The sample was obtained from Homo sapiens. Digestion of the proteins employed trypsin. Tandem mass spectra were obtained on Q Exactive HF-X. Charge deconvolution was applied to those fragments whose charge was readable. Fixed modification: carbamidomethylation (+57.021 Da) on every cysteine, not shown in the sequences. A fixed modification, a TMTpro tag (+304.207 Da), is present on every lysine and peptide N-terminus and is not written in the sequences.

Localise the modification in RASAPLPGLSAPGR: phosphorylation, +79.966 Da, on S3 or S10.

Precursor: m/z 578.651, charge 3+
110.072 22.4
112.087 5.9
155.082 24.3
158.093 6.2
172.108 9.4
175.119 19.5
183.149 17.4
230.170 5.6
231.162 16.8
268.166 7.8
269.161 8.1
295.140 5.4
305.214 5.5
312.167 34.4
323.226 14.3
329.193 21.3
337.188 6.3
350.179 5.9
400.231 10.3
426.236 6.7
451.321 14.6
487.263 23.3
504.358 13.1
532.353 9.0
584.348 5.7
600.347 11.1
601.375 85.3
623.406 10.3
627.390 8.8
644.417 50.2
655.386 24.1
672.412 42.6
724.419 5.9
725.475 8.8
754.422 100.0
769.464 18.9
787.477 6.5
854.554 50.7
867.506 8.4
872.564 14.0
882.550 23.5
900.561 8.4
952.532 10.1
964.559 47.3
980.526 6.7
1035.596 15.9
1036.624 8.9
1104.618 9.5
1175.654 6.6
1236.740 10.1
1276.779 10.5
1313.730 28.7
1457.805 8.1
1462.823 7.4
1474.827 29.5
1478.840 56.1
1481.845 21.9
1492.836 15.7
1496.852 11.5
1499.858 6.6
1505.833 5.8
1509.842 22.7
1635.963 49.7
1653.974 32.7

y5 at 487.263, y8 at 754.422 and y10 at 964.559: consistent with S3, not with S10. The answer is S3, corresponding to RAS(+79.97)APLPGLSAPGR.

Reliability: secure
Marked peaks:
R-NH3 immonium: 112.087
PG internal: 155.082
y1-NH3: 158.093
y1: 175.119
b1^2: 231.162
LPG internal: 268.166
cleaved tag: 305.214
y3-NH3: 312.167
y3: 329.193
b3^2: 350.179
y4: 400.231
PGLSA internal: 426.236
y5: 487.263
a2: 504.358
b2: 532.353
y6: 600.347
b3-H3PO4: 601.375
b4-H3PO4: 672.412
y8: 754.422
b5-H3PO4: 769.464
y9: 867.506
b6-H3PO4: 882.550
a6: 952.532
y10: 964.559
b6: 980.526
y11: 1035.596
b8-H3PO4: 1036.624
y12-H3PO4: 1104.618
y13-H3PO4: 1175.654
b10-H3PO4: 1236.740